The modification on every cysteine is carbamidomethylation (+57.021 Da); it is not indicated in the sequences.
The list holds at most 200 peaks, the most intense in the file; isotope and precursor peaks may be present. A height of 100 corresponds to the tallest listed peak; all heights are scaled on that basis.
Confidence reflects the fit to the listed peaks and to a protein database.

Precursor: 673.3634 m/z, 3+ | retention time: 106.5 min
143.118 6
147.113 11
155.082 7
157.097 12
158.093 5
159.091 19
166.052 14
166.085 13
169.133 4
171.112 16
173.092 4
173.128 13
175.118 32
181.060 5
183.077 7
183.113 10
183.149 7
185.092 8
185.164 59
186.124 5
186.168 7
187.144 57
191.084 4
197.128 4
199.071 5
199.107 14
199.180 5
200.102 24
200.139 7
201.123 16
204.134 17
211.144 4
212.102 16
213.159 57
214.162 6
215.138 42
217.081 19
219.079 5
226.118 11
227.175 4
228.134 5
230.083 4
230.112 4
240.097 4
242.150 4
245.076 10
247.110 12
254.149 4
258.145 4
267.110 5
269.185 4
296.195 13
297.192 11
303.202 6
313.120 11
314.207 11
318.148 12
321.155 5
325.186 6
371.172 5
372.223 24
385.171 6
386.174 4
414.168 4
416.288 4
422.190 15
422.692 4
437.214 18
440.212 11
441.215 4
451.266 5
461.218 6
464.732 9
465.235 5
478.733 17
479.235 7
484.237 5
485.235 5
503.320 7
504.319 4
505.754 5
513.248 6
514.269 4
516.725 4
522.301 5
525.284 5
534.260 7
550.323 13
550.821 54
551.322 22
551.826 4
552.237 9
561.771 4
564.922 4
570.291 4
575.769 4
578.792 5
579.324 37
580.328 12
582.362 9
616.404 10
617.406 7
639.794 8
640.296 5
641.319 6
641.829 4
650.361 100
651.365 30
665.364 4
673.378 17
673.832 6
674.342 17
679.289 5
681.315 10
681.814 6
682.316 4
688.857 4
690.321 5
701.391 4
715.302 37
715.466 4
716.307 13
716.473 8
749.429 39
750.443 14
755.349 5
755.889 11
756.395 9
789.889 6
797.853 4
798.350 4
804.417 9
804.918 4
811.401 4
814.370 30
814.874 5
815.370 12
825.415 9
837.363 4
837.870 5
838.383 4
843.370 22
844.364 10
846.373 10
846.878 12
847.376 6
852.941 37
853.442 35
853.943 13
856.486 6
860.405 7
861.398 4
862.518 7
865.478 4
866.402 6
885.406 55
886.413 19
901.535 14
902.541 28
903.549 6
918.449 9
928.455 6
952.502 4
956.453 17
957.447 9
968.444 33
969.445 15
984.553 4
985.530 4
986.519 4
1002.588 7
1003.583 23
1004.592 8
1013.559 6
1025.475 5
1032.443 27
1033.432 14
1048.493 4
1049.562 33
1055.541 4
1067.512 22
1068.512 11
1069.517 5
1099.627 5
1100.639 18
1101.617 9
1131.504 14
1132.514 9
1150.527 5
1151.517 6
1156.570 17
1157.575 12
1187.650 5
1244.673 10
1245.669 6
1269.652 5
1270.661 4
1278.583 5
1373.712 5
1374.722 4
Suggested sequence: LSLPPHEGPGGNLVAGALYR
Certainty: 0.99
Formula: C91H144N26O26
Calculated mass: 2017.0745 Da
Mass error: -3.0 ppm
Matched intensity: 25%
Observed mass: 2017.068 Da
Annotation:
mz,ion
158.093,y1-NH3
173.128,a2
175.118,y1
183.113,b2-H2O
200.102,internal AGA
201.123,b2
212.102,internal GPG
228.134,internal VAG
242.150,internal GAL
296.195,b3-H2O
314.207,b3
321.155,y2-NH3
451.266,y3
522.301,y4
578.792,b12++
579.324,y5
580.328,y5 isotope
650.361,y6
651.365,y6 isotope
749.429,y7
755.889,y15++
756.395,y15++ isotope
804.417,y16++
804.918,y16++ isotope
852.941,y17++
853.442,y17++ isotope
853.943,y17++ 2nd isotope
862.518,y8
1156.570,b12
1157.575,b12 isotope
1187.650,y12
1244.673,y13
1245.669,y13 isotope
1269.652,b13
1270.661,b13 isotope
1373.712,y14
1374.722,y14 isotope

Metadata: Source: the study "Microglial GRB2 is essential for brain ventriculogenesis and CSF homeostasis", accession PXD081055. This sample is of Mus musculus origin. The study asks how loss of the adaptor protein GRB2 in microglia affects brain development and cerebrospinal fluid homeostasis. Whole brains from control (Grb2 fl/fl) mice and hydrocephalic mice with microglia-specific Grb2 deletion (Cx3cr1-Cre Grb2 fl/fl) were compared by label-free proteomics. Experimental condition: material: whole brain; genotype: microglia-specific Grb2 knockout (Cx3cr1-Cre Grb2 fl/fl); health: hydrocephalus. Digestion: trypsin. The instrument in this experiment was Q Exactive Plus; ions were fragmented by HCD.